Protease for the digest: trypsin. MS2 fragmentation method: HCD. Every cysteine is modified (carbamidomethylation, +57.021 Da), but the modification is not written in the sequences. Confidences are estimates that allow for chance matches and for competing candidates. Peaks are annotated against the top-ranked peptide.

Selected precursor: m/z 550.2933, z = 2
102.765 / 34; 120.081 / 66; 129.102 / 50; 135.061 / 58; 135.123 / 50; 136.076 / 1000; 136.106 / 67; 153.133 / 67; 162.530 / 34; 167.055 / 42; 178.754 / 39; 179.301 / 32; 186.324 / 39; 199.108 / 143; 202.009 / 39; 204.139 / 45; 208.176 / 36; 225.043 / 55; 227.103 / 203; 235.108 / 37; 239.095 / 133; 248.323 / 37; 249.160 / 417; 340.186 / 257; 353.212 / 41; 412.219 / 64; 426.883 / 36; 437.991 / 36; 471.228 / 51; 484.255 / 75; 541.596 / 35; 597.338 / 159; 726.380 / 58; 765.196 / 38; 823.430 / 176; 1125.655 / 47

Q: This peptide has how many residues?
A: 9 residues long.

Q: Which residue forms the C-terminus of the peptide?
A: It is lysine (K).

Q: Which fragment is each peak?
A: 153.13 [y_1], 353.21 [y_3], 484.26 [y_4], 597.34 [y_5], 726.38 [y_6], 823.43 [y_7], 412.22 [y_7^2], 135.12 [y_1-H2O], 136.11 [y_1-NH3], 249.16 [a_2], 199.11 [internal-PE-CO], 227.10 [internal-PE], 340.19 [internal-LPE], 471.23 [internal-PELM], 136.08 [immonium Y]

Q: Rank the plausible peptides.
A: YLPELMAEK(+6)
Conf.: very high, 99%

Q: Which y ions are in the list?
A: y1, y3, y4, y5, y6 and y7.